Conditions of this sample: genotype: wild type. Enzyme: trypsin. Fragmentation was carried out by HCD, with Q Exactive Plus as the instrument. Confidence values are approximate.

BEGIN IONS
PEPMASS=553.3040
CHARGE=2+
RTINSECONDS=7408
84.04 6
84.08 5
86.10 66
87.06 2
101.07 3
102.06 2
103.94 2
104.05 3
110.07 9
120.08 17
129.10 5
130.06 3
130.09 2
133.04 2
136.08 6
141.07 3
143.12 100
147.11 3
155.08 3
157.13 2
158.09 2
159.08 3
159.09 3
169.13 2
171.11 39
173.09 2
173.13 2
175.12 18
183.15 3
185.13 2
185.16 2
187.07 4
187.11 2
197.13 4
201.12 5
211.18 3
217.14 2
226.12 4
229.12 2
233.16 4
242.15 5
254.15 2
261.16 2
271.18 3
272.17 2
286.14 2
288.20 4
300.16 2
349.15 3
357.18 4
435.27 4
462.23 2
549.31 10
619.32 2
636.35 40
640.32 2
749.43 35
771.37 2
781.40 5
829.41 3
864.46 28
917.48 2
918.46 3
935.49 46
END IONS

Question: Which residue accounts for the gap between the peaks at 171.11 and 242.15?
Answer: A difference of 71.04 is observed; it matches alanine (A), residue mass 71.04.

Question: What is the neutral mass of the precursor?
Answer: 1104.593 Da, found by subtracting 1.00728 from the m/z and multiplying the difference by 2.

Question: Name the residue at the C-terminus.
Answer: It is arginine (R).

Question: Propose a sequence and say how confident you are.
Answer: GIAN(deam)LSNFIR
Confidence: firm
Lower-ranked matches: none in contention

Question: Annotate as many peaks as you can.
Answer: 86.10 is Imm-L/I, 87.06 is Imm-N, 120.08 is Imm-F, 143.12 is a2, 157.13 is int. IA-CO, 158.09 is y1-NH3, 159.08 is int. AN(deam)-CO, 171.11 is b2, 173.13 is int. LS-CO, 175.12 is y1, 185.13 is int. IA, 187.07 is int. AN(deam), 201.12 is int. LS, 229.12 is int. N(deam)L, 233.16 is int. FI-CO, 242.15 is b3, 261.16 is int. FI, 271.18 is y2-NH3, 288.20 is y2, 300.16 is int. IAN(deam), 349.15 is int. SNF, 357.18 is b4, 435.27 is y3, 462.23 is int. LSNF, 549.31 is y4, 619.32 is y5-NH3, 636.35 is y5, 749.43 is y6, 864.46 is y7, 917.48 is y8-H2O, 918.46 is y8-NH3, 935.49 is y8

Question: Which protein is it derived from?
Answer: Tyrosine-protein phosphatase non-receptor type substrate 1 (Sirpa, P97797), residues 243 to 252 (shared; other genes: 1).

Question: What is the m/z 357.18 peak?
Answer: The ion at m/z 357.18 is b4, corresponding to the first 4 residues (GIAN), charge 1+.

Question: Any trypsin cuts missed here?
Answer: No missed cleavages.